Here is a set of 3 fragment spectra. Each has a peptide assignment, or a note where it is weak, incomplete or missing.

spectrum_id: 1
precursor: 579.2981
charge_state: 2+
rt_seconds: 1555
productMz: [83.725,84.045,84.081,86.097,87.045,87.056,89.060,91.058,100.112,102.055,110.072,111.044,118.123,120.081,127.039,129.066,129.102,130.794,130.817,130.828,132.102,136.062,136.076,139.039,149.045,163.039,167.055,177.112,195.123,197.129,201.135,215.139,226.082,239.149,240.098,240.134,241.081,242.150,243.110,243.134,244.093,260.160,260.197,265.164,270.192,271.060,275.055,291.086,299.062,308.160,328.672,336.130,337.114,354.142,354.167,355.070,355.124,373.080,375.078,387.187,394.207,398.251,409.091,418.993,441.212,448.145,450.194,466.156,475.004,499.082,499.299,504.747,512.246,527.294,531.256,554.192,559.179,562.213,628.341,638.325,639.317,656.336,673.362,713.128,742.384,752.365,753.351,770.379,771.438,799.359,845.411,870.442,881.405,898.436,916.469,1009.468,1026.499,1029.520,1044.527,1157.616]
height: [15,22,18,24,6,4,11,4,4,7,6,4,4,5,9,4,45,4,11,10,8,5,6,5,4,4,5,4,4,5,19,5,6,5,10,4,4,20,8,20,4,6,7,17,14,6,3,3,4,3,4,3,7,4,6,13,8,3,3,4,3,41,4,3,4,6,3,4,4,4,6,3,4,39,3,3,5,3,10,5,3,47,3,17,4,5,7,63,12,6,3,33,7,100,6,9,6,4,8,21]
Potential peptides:
1. RLQEENQQL, 99%
Calculated monoisotopic mass: 1156.5836 Da
Precursor mass error: -1.7 ppm
Share of listed intensity explained: 53%
Source protein: Ankyrin repeat domain-containing protein 35 (ANKRD35, Q8N283)
Location: 749-757
Observed mass: 1156.582 Da
Peaks accounted for: 84.045 imm E-H2O; 86.097 imm L/I; 87.056 imm N; 102.055 imm E; 132.102 y1; 226.082 int. EN-H2O; 242.150 y2-H2O; 243.110 int. NQ; 243.134 y2-NH3; 244.093 int. EN; 260.160 y2; 270.192 b2; 328.672 b5^2; 398.251 b3; 441.212 b7-NH3^2; 499.299 a4; 504.747 b8-H2O^2; 527.294 b4; 628.341 a5; 638.325 b5-H2O; 656.336 b5; 742.384 a6; 752.365 b6-H2O; 753.351 b6-NH3; 770.379 b6; 870.442 a7; 881.405 b7-NH3; 898.436 b7; 1009.468 b8-NH3; 1026.499 b8

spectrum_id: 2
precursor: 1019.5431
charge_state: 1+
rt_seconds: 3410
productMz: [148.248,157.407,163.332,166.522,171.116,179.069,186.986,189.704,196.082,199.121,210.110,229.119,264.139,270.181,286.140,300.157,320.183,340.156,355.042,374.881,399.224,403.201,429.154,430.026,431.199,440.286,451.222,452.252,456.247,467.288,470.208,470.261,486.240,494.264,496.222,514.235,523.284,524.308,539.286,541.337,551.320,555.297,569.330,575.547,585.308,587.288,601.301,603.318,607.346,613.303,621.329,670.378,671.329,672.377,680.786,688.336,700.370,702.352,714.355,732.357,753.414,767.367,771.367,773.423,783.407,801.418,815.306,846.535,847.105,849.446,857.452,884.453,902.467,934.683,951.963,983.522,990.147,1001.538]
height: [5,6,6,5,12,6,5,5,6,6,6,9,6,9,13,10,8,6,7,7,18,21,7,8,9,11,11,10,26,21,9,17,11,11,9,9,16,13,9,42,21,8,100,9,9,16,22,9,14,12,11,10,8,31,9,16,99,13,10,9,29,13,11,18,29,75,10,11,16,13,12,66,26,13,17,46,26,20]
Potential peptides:
1. GIVEGLMTTV, 99%
Calculated monoisotopic mass: 1018.5369 Da
Precursor mass error: -1.0 ppm
Share of listed intensity explained: 54%
Observed mass: 1018.536 Da
Peaks accounted for: 171.116 b2; 229.119 int. VE; 270.181 b3; 286.140 int. VEG; 300.157 int. EGL; 320.183 y3; 399.224 b4; 403.201 int. GLMT; 431.199 int. EGLM; 451.222 y4; 456.247 b5; 541.337 a6; 551.320 b6-H2O; 569.330 b6; 603.318 y6-H2O; 621.329 y6; 672.377 a7; 700.370 b7; 732.357 y7-H2O; 773.423 a8; 783.407 b8-H2O; 801.418 b8; 849.446 y8; 884.453 b9-H2O; 902.467 b9; 1001.538 precursor-H2O

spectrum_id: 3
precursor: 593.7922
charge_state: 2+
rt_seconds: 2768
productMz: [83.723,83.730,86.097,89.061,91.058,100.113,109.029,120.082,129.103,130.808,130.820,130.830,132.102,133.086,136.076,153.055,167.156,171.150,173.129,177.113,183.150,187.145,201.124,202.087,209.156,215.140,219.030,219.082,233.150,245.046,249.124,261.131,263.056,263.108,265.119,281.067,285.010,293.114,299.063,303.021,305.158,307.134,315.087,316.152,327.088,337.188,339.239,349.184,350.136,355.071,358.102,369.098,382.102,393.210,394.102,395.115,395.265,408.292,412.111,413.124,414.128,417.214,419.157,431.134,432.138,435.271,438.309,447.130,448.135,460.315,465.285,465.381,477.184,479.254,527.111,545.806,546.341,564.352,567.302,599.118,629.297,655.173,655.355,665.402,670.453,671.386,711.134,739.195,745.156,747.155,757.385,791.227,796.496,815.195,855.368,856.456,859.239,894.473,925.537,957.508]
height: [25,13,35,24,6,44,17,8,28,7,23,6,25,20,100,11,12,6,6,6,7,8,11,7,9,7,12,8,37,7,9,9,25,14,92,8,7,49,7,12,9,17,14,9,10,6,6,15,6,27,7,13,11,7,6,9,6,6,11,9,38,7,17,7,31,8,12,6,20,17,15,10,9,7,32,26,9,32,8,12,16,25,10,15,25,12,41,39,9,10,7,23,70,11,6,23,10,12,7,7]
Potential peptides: unknown
Observed mass: 1185.570 Da

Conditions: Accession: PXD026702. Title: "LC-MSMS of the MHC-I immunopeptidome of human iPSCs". Taxon: Homo sapiens. Sample details: strain: hiPSC22; material: cells; treatment: untreated; extract: MHC class I immunoprecipitation (W6/32). The workflow contained no protease digestion step. MS used: Q Exactive HF.